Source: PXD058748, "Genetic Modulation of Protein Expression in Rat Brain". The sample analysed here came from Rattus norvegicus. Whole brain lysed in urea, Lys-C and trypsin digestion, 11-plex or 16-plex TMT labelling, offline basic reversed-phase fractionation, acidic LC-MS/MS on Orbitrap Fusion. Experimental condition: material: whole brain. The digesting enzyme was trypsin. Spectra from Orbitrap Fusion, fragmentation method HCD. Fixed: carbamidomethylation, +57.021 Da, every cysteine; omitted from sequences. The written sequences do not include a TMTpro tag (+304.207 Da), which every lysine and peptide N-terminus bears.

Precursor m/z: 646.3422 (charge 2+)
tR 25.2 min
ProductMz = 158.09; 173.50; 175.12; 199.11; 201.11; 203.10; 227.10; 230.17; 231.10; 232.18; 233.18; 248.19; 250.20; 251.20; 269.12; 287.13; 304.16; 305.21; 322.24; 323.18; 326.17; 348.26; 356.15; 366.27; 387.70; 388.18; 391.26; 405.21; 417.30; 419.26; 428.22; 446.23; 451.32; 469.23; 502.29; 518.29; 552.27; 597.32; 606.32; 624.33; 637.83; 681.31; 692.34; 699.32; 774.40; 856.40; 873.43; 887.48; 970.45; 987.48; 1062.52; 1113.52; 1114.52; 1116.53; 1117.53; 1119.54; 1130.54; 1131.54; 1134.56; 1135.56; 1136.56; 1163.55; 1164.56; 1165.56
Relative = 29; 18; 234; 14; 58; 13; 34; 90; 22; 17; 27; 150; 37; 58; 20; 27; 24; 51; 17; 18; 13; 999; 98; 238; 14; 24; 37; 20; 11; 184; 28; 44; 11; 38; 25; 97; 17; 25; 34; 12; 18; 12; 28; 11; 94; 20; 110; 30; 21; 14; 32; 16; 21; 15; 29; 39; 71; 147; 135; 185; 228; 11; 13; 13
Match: NPEELTER - almost certain
Chemical formula: C48[13C]7H91N13[15N]2O20
Protein match: G protein-activated inward rectifier potassium channel 2 (Kcnj6, P48550)
Residues: 405-412
Protein's organism: Rattus norvegicus
Precursor neutral mass: 1290.670 Da
Order not shown by the fragments: P2-E4
Ion assignments: y1-NH3 = 158.09, y1 = 175.12, y2-NH3 = 287.13, y2 = 304.16, cleaved tag = 305.21, int. PEE = 356.15, y3-NH3 = 388.18, a1 = 391.26, y3 = 405.21, b1 = 419.26, int. PEEL = 469.23, y4 = 518.29, parent-NH3++ = 637.83, int. PEELTE = 699.32, b4 = 774.40, y7-NH3 = 856.40, y7 = 873.43, b5 = 887.48